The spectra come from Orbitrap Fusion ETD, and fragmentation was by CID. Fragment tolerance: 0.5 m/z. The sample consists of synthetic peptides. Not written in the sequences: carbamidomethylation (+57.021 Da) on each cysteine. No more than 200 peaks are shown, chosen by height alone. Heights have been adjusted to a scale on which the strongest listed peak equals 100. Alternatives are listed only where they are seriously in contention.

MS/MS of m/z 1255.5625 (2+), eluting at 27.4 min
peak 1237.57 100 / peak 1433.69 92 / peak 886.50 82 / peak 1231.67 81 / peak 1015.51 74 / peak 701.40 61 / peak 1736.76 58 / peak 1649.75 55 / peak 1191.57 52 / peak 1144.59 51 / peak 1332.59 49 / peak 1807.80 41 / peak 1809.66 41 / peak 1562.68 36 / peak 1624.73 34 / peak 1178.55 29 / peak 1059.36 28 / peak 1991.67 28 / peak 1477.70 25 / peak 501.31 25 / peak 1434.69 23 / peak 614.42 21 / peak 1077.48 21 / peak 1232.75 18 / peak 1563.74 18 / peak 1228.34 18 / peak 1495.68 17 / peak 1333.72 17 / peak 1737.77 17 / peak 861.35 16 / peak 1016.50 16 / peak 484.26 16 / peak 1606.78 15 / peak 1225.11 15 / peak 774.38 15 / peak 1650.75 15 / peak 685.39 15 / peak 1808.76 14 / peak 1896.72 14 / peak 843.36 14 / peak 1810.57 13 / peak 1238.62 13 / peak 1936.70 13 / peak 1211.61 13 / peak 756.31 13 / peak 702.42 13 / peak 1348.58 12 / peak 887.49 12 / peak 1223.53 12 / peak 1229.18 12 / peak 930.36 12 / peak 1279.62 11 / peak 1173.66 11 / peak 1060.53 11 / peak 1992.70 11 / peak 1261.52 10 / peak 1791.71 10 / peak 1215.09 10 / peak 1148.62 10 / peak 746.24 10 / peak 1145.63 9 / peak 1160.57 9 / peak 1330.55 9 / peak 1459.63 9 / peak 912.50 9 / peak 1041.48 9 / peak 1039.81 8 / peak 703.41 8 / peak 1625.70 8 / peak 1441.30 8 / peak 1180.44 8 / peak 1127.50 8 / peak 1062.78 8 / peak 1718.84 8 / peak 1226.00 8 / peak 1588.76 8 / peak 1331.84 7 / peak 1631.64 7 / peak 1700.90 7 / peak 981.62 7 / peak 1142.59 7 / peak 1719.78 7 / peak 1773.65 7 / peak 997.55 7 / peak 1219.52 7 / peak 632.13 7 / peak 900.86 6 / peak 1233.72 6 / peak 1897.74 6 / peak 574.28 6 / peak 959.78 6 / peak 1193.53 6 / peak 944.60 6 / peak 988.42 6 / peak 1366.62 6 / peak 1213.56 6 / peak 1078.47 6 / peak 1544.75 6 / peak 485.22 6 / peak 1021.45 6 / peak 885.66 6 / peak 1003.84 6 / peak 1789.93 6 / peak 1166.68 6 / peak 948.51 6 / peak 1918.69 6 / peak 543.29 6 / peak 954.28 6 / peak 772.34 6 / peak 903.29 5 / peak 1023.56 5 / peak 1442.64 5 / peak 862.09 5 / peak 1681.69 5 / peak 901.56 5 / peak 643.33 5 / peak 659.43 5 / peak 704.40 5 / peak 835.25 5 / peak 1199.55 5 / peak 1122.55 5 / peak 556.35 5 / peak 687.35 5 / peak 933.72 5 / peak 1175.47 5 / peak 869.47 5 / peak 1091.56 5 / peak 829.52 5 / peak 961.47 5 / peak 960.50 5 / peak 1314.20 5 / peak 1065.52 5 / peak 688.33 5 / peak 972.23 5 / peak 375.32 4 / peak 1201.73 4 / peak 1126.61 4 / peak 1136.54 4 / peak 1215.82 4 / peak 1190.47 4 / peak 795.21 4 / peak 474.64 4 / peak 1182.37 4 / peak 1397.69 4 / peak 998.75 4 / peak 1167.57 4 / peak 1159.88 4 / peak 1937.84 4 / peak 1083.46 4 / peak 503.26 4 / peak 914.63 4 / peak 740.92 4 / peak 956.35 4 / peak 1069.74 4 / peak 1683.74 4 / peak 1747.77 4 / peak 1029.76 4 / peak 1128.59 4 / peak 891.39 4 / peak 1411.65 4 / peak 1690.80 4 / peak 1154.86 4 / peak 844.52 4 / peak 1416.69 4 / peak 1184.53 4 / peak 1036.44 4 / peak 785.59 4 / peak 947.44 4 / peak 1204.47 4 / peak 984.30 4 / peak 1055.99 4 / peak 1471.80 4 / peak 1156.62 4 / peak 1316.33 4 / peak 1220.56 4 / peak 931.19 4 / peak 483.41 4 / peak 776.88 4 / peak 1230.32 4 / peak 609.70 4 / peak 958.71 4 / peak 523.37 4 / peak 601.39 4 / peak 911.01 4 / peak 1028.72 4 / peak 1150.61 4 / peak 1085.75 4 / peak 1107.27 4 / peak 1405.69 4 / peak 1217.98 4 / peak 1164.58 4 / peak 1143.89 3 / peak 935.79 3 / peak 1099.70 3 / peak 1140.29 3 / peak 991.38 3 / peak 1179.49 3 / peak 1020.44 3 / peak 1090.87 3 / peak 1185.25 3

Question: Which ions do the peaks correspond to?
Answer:
501.31 y4
614.42 y5
701.40 y6
829.52 y7
886.50 y8
1015.51 y9
1144.59 y10
1231.67 y11
1332.59 y12
1433.69 y13
1562.68 y14
1649.75 y15
1736.76 y16
1807.80 y17
503.26 b6
574.28 b7
774.38 b9
861.35 b10
948.51 b11
1077.48 b12
1178.55 b13
1279.62 b14
1366.62 b15
1495.68 b16
1624.73 b17
1681.69 b18
1809.66 b19
1896.72 b20
484.26 y4-NH3
997.55 y9-H2O
1127.50 y10-NH3
1213.56 y11-H2O
1416.69 y13-NH3
1544.75 y14-H2O
1718.84 y16-H2O
556.35 b7-H2O
685.39 b8-H2O
756.31 b9-H2O
843.36 b10-H2O
930.36 b11-H2O
1160.57 b13-H2O
1261.52 b14-H2O
1348.58 b15-H2O
1477.70 b16-H2O
1791.71 b19-H2O
702.42 y6 isotope
844.52 b10-H2O isotope
887.49 y8 isotope
931.19 b11-H2O isotope
998.75 y9-H2O isotope
1016.50 y9 isotope
1078.47 b12 isotope
1128.59 y10-NH3 isotope
1145.63 y10 isotope
1179.49 b13 isotope
1232.75 y11 isotope
1333.72 y12 isotope
1434.69 y13 isotope
1563.74 y14 isotope
1625.70 b17 isotope
1650.75 y15 isotope
1737.77 y16 isotope
1808.76 y17 isotope
1810.57 b19 isotope
1897.74 b20 isotope

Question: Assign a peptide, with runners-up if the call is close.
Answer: AAASAMAEASSETTSEEGQSIQEPK (99%)

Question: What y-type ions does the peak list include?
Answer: y4, y5, y6, y7, y8, y9, y10, y11, y12, y13, y14, y15, y16 and y17.

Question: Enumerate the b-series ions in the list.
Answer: b6, b7, b9, b10, b11, b12, b13, b14, b15, b16, b17, b18, b19 and b20.

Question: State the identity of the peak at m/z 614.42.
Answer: Ion y5 is the peak at m/z 614.42: the last 5 residues (IQEPK), charge 1+.